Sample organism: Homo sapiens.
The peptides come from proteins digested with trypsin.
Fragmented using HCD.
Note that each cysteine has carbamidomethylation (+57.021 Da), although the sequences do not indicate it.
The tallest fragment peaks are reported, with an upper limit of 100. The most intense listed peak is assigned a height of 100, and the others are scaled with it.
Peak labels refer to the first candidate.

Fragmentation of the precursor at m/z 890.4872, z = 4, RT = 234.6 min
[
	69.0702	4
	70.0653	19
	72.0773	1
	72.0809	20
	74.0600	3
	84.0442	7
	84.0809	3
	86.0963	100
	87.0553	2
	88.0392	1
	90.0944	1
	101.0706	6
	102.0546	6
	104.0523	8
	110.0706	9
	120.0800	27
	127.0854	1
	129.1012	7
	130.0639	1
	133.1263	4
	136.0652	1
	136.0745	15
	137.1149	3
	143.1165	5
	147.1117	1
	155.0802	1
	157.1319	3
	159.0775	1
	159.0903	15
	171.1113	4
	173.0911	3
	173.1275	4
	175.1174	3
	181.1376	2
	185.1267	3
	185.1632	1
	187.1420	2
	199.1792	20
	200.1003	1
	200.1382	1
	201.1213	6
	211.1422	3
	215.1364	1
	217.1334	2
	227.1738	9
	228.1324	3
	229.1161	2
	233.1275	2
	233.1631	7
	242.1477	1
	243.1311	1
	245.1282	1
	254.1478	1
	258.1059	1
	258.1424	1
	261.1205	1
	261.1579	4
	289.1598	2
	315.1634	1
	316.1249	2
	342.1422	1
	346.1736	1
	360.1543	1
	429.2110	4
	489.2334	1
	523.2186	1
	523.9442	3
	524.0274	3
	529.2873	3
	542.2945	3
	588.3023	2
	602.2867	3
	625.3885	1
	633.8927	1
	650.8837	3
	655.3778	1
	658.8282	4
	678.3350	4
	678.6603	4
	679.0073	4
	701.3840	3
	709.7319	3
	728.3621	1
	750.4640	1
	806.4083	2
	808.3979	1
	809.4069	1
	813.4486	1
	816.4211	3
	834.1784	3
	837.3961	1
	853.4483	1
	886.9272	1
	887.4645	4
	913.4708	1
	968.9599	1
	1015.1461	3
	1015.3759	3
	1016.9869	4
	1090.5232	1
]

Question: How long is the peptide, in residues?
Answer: Residues: 29.

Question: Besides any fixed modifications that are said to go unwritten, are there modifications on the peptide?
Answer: No, there is none to report.

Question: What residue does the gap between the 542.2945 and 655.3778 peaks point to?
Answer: The spacing comes out at 113.0833. That corresponds to leucine or isoleucine (L/I), residue mass 113.0841.

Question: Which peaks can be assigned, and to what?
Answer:
| m/z | ion |
|---|---|
| 86.10 | imm(L/I) |
| 120.08 | imm(F) |
| 199.18 | a2 |
| 72.08 | imm(V) |
| 70.07 | imm(P) |
| 136.07 | imm(Y) |
| 159.09 | imm(W) |
| 227.17 | b2 |
| 110.07 | imm(H) |
| 233.16 | int. IF-CO |
| 84.04 | imm(E-H2O) |
| 102.05 | imm(E) |
| 201.12 | int. VE-CO |
| 143.12 | int. LG-CO |
| 1016.99 | y17²⁺ |
| 678.34 | y17³⁺ |
| 171.11 | int. LG |
| 261.16 | int. IF |
| 658.83 | y11²⁺ |
| 429.21 | int. IWE |
| 602.29 | y10²⁺ |
| 542.29 | b4 |
| 175.12 | y1 |
| 84.08 | imm(K-NH3) |
| 701.38 | y6 |
| 816.42 | y7 |
| 229.12 | int. VE |
| 233.13 | int. PY-CO |
| 316.12 | int. WE |
| 87.06 | imm(N) |
| 217.13 | int. FP-CO |
| 289.16 | y2 |
| 588.30 | y5 |
| 215.14 | int. EL-CO |
| 886.93 | y15²⁺ |
| 750.46 | b6-H2O |
| 258.14 | int. KE |
| 243.13 | int. EL |
| 655.38 | b5 |
| 245.13 | int. FP |
| 625.39 | b10-NH3²⁺ |
| 1090.52 | y18²⁺ |
| 837.40 | y14²⁺ |
| 261.12 | int. PY |
| 633.89 | b10²⁺ |
| 489.23 | int. PYVE |
| 88.04 | imm(D) |

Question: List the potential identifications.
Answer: IIWELIKEKLIFPYVELDLHSYDLGIENR
ID confidence: 99%
Also possible: -

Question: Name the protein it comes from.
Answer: Isocitrate dehydrogenase [NADP] cytoplasmic (IDH1, O75874), residues 21 to 49.

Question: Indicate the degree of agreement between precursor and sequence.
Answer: The calculated value is m/z 890.4866, and the resulting error is +0.6 ppm.

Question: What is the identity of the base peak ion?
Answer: It is imm(L/I) at m/z 86.0963: the immonium ion of leucine or isoleucine.